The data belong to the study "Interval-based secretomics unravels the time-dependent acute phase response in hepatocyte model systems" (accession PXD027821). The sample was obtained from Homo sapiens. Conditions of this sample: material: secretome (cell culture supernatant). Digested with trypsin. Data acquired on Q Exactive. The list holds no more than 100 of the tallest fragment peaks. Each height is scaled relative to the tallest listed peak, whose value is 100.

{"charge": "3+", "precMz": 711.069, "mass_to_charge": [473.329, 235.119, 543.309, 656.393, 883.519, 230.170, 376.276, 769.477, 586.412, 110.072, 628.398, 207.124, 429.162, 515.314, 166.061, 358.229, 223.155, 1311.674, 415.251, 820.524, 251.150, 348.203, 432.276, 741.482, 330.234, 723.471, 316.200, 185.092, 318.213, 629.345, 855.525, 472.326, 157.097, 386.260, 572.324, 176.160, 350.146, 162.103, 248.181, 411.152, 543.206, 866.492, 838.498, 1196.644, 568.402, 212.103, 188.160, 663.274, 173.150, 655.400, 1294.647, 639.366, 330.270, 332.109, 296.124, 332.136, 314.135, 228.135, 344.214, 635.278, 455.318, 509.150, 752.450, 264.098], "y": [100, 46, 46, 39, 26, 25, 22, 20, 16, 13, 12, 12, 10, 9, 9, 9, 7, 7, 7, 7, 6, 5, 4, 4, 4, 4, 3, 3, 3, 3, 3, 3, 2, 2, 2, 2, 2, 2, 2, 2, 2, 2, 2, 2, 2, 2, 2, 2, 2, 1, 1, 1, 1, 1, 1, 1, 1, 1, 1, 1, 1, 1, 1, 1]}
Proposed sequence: (+229.16)-QGQIINPSEDPHLPK(+229.16) [almost certain]
Modifications: a TMT 6/10/11-plex tag on the N-terminus and a TMT 6/10/11-plex tag on K15; Formula: C89[13C]8H157N23[15N]2O28; Explained intensity: 90%; Bond coverage: 12 of 14; Precursor neutral mass: 2130.185 Da
Peak identities:
110.072 imm H
157.097 int(PS-CO)
185.092 int(PS)
207.124 int(PH-CO)
212.103 int(NP)
223.155 int(HL-CO)
228.135 int(IN)
230.170 cleaved tag
235.119 int(PH)
251.150 int(HL)
296.124 int(PSE-H2O)
314.135 int(PSE)
330.234 a1
332.109 int(SED)
348.203 int(PHL)
350.146 int(DPH)
358.229 b1
376.276 y1
415.251 b2
429.162 int(PSED)
455.318 y2-H2O
473.329 y2
515.314 a3
543.309 b3
568.402 y3-H2O
586.412 y3
628.398 a4
639.366 b4-NH3
656.393 b4
663.274 int(PSEDPH)
723.471 y4
741.482 a5
752.450 b5-NH3
769.477 b5
820.524 y5
855.525 a6
866.492 b6-NH3
883.519 b6
1196.644 b9
1294.647 b10-NH3
1311.674 b10